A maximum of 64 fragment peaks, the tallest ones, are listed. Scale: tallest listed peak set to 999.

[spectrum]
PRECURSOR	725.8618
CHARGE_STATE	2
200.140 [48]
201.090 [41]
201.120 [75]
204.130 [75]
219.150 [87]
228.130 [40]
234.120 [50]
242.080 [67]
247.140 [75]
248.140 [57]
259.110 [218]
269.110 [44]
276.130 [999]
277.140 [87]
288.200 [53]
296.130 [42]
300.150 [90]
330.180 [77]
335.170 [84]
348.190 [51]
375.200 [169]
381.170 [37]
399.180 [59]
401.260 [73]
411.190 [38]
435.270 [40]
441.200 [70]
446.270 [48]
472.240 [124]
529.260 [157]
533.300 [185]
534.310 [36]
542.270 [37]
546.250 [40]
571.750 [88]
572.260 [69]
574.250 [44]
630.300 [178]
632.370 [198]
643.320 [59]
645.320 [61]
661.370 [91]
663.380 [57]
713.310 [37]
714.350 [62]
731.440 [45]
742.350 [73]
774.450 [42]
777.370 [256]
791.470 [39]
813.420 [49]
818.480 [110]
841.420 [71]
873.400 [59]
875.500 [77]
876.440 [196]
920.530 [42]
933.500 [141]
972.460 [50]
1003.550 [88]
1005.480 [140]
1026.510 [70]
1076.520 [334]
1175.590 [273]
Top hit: FQVAEVFTGHMGK
Match confidence: 0.99
Precursor mass error: +1.1 ppm; Backbone bonds with an ion: 9 of 12; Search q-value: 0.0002; Precursor neutral mass: 1449.709 Da; Order taken from the database: F1-Q2, M11-K13
Peaks accounted for: a2 248.140, b2-NH3 259.110, b2 276.130, VFT-H2O internal 330.180, y3 335.170, VFT internal 348.190, b3 375.200, y4 472.240, y5 529.260, y6 630.300, y12-H2O++ 643.320, y7 777.370, y8 876.440, y9 1005.480, y10 1076.520, y11 1175.590

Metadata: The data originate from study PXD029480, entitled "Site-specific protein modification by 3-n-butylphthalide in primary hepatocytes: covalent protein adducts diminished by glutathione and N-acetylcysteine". The sample under study is from Rattus norvegicus. Enzyme: trypsin. Measured on Q Exactive HF-X.